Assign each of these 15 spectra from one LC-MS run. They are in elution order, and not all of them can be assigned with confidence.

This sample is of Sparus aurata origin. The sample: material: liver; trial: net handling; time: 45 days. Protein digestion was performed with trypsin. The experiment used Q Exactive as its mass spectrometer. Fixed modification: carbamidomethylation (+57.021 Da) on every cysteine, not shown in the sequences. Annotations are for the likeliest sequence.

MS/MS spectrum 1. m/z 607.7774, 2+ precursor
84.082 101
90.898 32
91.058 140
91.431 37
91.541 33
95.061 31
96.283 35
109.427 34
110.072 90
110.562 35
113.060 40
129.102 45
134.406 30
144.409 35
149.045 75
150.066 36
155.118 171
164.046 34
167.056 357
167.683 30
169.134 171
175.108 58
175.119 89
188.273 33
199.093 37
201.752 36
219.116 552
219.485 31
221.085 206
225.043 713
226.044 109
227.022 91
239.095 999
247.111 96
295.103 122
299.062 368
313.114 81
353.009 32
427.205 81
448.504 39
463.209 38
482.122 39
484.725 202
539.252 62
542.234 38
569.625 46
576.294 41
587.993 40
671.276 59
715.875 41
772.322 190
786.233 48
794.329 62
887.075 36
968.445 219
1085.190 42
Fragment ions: 110.072 immonium H, 175.119 y1, 219.116 a2, 247.111 b2, 427.205 y3, 463.209 b8 2+, 484.725 y8 2+, 542.234 y4, 671.276 y5, 772.322 y6, 968.445 y8
Hits:
1. M(+15.99)VPVTEDHDR | 0.99
Chemical formula: C49H79N15O19S

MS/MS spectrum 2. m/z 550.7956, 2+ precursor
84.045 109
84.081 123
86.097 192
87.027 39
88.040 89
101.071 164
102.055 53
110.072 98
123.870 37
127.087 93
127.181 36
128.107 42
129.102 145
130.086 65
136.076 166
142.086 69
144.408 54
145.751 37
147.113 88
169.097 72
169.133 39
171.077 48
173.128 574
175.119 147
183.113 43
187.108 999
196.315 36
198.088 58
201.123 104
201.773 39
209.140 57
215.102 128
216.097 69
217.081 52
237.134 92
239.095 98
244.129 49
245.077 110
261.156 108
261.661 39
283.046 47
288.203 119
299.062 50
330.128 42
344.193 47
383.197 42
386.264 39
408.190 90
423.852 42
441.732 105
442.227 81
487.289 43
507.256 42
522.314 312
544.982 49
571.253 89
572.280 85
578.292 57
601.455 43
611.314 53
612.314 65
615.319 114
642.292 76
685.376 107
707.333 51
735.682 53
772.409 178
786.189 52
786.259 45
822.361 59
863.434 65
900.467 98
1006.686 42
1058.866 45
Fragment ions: 84.045 immonium Q-NH3, 86.097 immonium L/I, 101.071 immonium Q, 110.072 immonium H, 136.076 immonium Y, 173.128 a2, 175.119 y1, 183.113 b2-H2O, 201.123 b2, 261.661 y4 2+, 288.203 y2, 441.732 y7-H2O 2+, 442.227 y7-NH3 2+, 522.314 y4, 685.376 y5, 772.409 y6, 900.467 y7
Hits:
1. TVQSYPHLR | 0.99
Chemical formula: C49H77N15O14
Probably co-isolated: DVDEAYM(+15.99)NK/2 at m/z 550.73, with 147.113 y1, 215.102 b2, 261.156 y2, 330.128 b3, 408.190 y3, 571.253 y4, 642.292 y5

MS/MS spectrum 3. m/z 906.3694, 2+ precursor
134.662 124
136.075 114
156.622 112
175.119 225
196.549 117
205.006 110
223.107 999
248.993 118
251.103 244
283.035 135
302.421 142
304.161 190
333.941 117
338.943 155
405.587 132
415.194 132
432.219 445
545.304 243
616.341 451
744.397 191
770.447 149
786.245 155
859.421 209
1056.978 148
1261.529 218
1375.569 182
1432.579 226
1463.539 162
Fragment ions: 136.075 immonium Y, 175.119 y1, 223.107 a2, 251.103 b2, 304.161 y2, 415.194 y3-NH3, 432.219 y3, 545.304 y4, 616.341 y5, 744.397 y6, 859.421 y7, 1261.529 y11, 1375.569 y13, 1432.579 y14
Hits:
1. SYEGGGGDDDDQALQER | 0.99
Chemical formula: C71H106N22O34

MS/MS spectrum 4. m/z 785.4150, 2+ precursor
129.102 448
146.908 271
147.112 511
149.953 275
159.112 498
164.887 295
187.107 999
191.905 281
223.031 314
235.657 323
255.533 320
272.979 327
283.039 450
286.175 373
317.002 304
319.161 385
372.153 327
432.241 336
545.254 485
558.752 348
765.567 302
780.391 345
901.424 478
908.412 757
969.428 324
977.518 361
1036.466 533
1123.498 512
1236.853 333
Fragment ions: 129.102 y1-H2O, 147.112 y1, 319.161 y3, 432.241 y4, 780.391 b7
Hits:
1. KADSLHQSLSALGDK | 0.90
Chemical formula: C66H112N20O24

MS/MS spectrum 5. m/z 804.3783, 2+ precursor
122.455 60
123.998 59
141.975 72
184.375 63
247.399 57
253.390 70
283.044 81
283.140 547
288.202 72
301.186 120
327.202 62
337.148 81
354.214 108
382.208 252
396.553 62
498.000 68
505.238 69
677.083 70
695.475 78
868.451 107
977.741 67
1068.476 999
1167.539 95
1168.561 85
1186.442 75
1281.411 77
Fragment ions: 283.140 int PGQ, 382.208 int PGQV, 1068.476 y9, 1167.539 y10
Hits:
1. SAPGQVPTGSVCYER | 0.60

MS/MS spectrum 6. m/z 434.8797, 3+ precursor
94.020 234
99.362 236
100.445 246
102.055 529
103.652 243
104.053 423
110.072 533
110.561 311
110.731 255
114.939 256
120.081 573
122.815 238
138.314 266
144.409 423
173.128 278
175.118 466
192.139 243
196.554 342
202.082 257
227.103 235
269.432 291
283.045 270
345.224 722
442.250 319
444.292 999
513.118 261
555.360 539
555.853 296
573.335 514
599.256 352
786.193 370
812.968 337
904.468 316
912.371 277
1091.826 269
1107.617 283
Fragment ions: 102.055 immonium E, 104.053 immonium M, 110.072 immonium H, 120.081 immonium F, 175.118 y1, 345.224 y3, 444.292 y4, 573.335 y5, 599.256 b5
Hits:
1. FHQDAMEVLGR | 0.99
Chemical formula: C56H87N17O17S

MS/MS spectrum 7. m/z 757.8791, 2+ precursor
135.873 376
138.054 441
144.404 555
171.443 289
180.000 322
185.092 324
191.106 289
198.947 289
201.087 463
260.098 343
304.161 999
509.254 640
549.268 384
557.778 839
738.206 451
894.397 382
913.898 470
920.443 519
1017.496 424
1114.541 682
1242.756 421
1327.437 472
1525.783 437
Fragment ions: 185.092 int SP, 201.087 b2, 304.161 y2, 509.254 y8 2+, 549.268 y9-NH3 2+, 557.778 y9 2+, 920.443 y7, 1017.496 y8, 1114.541 y9
Hits:
1. AELSPPPQYIDER | 0.90
Chemical formula: C67H103N17O23

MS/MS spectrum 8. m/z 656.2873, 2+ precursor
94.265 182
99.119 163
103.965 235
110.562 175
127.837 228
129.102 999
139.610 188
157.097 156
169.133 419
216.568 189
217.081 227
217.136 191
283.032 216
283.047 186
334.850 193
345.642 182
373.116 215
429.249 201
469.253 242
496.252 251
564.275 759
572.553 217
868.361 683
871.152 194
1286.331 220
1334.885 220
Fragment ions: 129.102 a2, 157.097 b2, 373.116 int PCD, 496.252 y3, 868.361 y6
Hits:
1. GVDTAPCDWYK | 0.90
Chemical formula: C58H82N14O19S

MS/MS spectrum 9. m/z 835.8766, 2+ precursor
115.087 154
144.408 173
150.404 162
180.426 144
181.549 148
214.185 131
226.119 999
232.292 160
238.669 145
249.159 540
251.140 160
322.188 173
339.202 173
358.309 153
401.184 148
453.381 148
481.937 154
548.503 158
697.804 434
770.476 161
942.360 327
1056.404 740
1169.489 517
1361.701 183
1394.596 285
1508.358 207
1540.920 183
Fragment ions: 226.119 int PQ, 249.159 a2, 322.188 y2, 339.202 int IPQ, 697.804 y11 2+, 942.360 y7, 1056.404 y8, 1169.489 y9, 1394.596 y11
Hits:
1. YIPQINCDESEFR | 0.90
Chemical formula: C72H107N19O25S

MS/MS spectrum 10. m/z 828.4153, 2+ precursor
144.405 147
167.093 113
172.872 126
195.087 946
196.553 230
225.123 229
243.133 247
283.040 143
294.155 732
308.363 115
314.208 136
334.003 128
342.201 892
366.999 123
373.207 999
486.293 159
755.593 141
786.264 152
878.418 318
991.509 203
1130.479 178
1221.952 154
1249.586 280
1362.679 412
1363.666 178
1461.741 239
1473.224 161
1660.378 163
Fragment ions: 167.093 a2, 195.087 b2, 225.123 int IE-H2O, 243.133 int IE, 294.155 b3, 342.201 int VIE, 878.418 y8, 991.509 y9, 1249.586 y11, 1362.679 y12, 1461.741 y13
Hits:
1. GHVIEEISVMGTPMR | 0.90
Chemical formula: C70H118N20O22S2

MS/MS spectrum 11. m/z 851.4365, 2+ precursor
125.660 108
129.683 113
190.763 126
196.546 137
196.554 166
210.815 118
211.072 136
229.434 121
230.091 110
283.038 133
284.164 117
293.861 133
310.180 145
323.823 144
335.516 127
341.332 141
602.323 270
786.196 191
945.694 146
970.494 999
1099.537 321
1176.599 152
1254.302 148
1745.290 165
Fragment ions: 602.323 y5, 970.494 y9, 1099.537 y10
Hits:
1. SSLTTLEPVGDIQEGR | 0.60

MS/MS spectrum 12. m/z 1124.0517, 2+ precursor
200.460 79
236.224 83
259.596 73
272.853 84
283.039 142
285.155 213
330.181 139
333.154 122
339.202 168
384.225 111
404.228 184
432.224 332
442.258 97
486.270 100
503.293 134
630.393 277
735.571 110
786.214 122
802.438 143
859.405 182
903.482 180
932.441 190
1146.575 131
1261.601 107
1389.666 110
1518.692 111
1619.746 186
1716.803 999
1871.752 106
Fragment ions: 285.155 int GVGA, 384.225 b5, 404.228 y3, 630.393 y5, 802.438 y7, 903.482 y8, 932.441 y16 2+, 1146.575 y10, 1261.601 y11, 1389.666 y12, 1518.692 y13, 1619.746 y14, 1716.803 y15
Hits:
1. VGVGAFPTEQDNETGDLLQTR | 0.99
Chemical formula: C95H151N27O36

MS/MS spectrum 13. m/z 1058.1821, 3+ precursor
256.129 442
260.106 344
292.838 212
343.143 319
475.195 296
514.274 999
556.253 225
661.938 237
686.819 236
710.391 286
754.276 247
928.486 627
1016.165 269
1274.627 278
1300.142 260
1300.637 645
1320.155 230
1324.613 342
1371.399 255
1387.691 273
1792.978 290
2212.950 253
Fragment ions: 260.106 b2, 475.195 int CSLN, 514.274 y5, 556.253 b5-H2O, 710.391 y7, 1274.627 y12, 1300.142 y24 2+, 1300.637 y24 2+ M+1
Hits:
1. VCSLNPSTTLGMYFEVVNQHNAPVPQGGR | 0.60

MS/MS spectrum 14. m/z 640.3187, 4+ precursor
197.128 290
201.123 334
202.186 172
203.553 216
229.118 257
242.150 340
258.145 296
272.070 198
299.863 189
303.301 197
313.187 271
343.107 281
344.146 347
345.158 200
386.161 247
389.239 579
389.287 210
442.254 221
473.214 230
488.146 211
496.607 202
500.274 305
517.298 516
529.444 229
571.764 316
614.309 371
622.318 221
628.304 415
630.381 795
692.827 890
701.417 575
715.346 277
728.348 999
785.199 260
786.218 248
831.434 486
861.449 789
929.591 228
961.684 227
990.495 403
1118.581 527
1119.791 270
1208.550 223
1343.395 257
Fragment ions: 242.150 int LQ, 258.145 y2-H2O, 313.187 int ALQ, 345.158 int CAL, 389.239 y3, 473.214 int CALQ, 500.274 y4-NH3, 517.298 y4, 571.764 b10 2+, 628.304 b11 2+, 630.381 y5, 692.827 b12 2+, 701.417 y6, 728.348 b13 2+, 861.449 y7, 990.495 y8
Hits:
1. KPERDEWGSGIEALECALQLEK | 0.90
Chemical formula: C110H176N30O38S

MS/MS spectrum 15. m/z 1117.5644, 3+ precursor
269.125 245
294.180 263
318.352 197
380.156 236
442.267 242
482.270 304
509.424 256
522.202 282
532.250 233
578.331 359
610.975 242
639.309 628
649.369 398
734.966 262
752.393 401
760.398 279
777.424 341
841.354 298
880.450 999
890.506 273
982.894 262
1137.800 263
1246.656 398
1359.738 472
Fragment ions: 269.125 int PGN, 294.180 y2, 522.202 b4, 578.331 y6, 639.309 int PGNQLE, 649.369 y7, 760.398 y8-NH3, 777.424 y8, 841.354 b7, 890.506 y9, 1246.656 y12, 1359.738 y13
Hits:
1. CFVDTAFWGGVIPGNQLELQPMIQAGVAGFK | 0.90
Chemical formula: C154H232N38O42S2